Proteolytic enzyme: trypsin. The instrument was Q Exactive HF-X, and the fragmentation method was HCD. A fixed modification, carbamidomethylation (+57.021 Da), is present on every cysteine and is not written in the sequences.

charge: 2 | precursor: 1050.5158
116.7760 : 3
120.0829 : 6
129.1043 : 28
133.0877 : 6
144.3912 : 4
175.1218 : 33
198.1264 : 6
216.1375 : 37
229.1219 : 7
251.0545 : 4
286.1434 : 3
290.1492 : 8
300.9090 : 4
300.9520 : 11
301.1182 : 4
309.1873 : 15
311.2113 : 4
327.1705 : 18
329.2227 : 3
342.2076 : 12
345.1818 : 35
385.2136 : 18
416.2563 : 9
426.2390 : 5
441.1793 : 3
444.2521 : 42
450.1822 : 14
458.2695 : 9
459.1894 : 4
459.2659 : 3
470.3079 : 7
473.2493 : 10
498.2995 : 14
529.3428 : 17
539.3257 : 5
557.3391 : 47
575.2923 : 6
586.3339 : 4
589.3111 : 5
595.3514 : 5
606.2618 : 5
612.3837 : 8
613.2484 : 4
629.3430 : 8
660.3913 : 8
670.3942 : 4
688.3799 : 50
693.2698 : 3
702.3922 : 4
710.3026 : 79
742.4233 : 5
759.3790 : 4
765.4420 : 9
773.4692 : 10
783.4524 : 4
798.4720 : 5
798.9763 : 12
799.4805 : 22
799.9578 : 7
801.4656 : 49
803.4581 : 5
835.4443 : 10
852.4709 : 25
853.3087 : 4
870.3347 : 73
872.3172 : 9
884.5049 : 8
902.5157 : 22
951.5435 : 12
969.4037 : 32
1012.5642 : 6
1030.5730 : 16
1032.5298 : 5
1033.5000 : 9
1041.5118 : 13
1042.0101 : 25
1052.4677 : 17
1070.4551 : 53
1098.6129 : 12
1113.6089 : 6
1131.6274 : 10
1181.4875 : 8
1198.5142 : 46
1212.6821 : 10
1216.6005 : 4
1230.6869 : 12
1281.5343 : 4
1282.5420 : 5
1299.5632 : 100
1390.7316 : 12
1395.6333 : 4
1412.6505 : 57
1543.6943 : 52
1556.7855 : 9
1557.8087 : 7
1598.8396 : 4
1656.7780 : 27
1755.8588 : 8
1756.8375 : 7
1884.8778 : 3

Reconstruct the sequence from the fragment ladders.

In neutral form, the 2+ precursor at m/z 1050.5158 has a mass of 2099.017 Da.

y-ion series, C-terminus onward, starting at 19.018 (water plus a proton):
y1 175.1218: +156.1040 = R
y2 290.1492: +115.0274 = D
y3 450.1822: +160.0330 = C(+57.02)
y4 613.2484: +163.0662 = Y
y5 710.3026: +97.0542 = P
y6 870.3347: +160.0321 = C(+57.02)
y7 969.4037: +99.0690 = V
y8 1070.4551: +101.0514 = T
y9 1198.5142: +128.0591 = Q
y10 1299.5632: +101.0490 = T
y11 1412.6505: +113.0873 = L/I
y12 1543.6943: +131.0438 = M
y13 1656.7780: +113.0837 = L/I
y14 1755.8588: +99.0808 = V
The whole peptide (MH+) lies 344.17 above the last y ion, matching a gap that this step does not resolve

b series read N-terminus first; origin at a proton (1.007):
b2 216.1375: +215.1302 = a mass that would fit K + S
b3 345.1818: +129.0443 = E
b4 444.2521: +99.0703 = V
b5 557.3391: +113.0870 = L/I
b6 688.3799: +131.0408 = M
b7 801.4656: +113.0857 = L/I
b8 902.5157: +101.0501 = T
b9 1030.5730: +128.0573 = Q
b10 1131.6274: +101.0544 = T
b11 1230.6869: +99.0595 = V
b12 1390.7316: +160.0447 = C(+57.02)

Together the steps give <215.1302>EVLMLTQTVCPYCDR, with each open stretch written as its mass. Any L could be I.

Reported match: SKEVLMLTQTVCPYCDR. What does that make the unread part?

The gap of 215.1302 is SK, calculated 215.127.
Peptide mass: 2098.985 Da (calculated).

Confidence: firm, 99%
What each peak is: 175.1218 y1, 198.1264 b2-18, 216.1375 b2, 229.1219 int(EV), 290.1492 y2, 327.1705 b3-18, 342.2076 int(EVL), 345.1818 b3, 416.2563 a4, 426.2390 b4-18, 444.2521 b4, 450.1822 y3, 470.3079 int(KEVL), 473.2493 int(EVLM), 529.3428 a5, 539.3257 b5-18, 557.3391 b5, 613.2484 y4, 688.3799 b6, 693.2698 y5-17, 710.3026 y5, 773.4692 a7, 783.4524 b7-18, 801.4656 b7, 853.3087 y6-17, 870.3347 y6, 884.5049 b8-18, 902.5157 b8, 969.4037 y7, 1012.5642 b9-18, 1030.5730 b9, 1041.5118 precursor-18^2, 1042.0101 precursor-17^2, 1070.4551 y8, 1113.6089 b10-18, 1131.6274 b10, 1181.4875 y9-17, 1198.5142 y9, 1212.6821 b11-18, 1230.6869 b11, 1282.5420 y10-17, 1299.5632 y10, 1390.7316 b12, 1395.6333 y11-17, 1412.6505 y11, 1543.6943 y12, 1656.7780 y13, 1755.8588 y14, 1884.8778 y15